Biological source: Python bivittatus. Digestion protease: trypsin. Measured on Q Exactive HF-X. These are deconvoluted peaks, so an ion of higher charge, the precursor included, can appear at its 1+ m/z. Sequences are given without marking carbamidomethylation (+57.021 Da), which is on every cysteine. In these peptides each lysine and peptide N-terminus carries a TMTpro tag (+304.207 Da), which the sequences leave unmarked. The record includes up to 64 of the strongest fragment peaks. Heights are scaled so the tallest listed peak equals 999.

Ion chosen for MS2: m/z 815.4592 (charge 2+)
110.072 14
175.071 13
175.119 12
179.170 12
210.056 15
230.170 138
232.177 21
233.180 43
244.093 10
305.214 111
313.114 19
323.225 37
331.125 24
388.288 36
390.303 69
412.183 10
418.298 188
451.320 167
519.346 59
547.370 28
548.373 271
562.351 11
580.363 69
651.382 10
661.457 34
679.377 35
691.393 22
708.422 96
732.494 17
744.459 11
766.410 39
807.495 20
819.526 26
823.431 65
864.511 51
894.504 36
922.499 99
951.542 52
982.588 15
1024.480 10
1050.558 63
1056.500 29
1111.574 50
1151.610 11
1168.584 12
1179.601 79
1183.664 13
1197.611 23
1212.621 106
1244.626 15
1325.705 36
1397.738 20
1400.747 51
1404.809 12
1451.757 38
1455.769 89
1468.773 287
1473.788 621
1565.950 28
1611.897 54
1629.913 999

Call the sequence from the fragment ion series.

The precursor at m/z 815.4592, charge 2+, has a neutral mass of 1628.904 Da.

y ladder as read from the C-terminus, with water plus a proton (19.018) as the base:
y1 451.320: +432.302 = K(+304.21)
y2 580.363: +129.043 = E
y3 708.422: +128.059 = Q
y4 807.495: +99.073 = V
y5 864.511: +57.016 = G
y6 951.542: +87.031 = S
y7 1111.574: +160.032 = C(+57.02)
y8 1212.621: +101.047 = T
From the last y ion up to MH+: 417.29 = L/I with the terminal +304.21

Starting from a proton (1.007), the b series reads from the N-terminus:
b1 418.298: +417.291 = L/I with the terminal +304.21
b2 519.346: +101.048 = T
b3 679.377: +160.031 = C(+57.02)
b4 766.410: +87.033 = S
b5 823.431: +57.021 = G
b6 922.499: +99.068 = V
b7 1050.558: +128.059 = Q
b8 1179.601: +129.043 = E
Subtract the last b ion from the whole peptide (MH+, less water): 432.30 = K(+304.21)

For the matched peptide, LTCSGVQEK, the calculated mass is 1628.905 Da. Caveat: nothing in these steps tells L from I.

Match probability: 0.99
Fragment assignments:
451.320 → y1
580.363 → y2
708.422 → y3
807.495 → y4
864.511 → y5
951.542 → y6
1111.574 → y7
1212.621 → y8
418.298 → b1
519.346 → b2
679.377 → b3
766.410 → b4
823.431 → b5
922.499 → b6
1050.558 → b7
1179.601 → b8
562.351 → y2-H2O
691.393 → y3-NH3
390.303 → a1
651.382 → a3
894.504 → a6
1151.610 → a8
1629.913 → precursor
305.214 → intact tag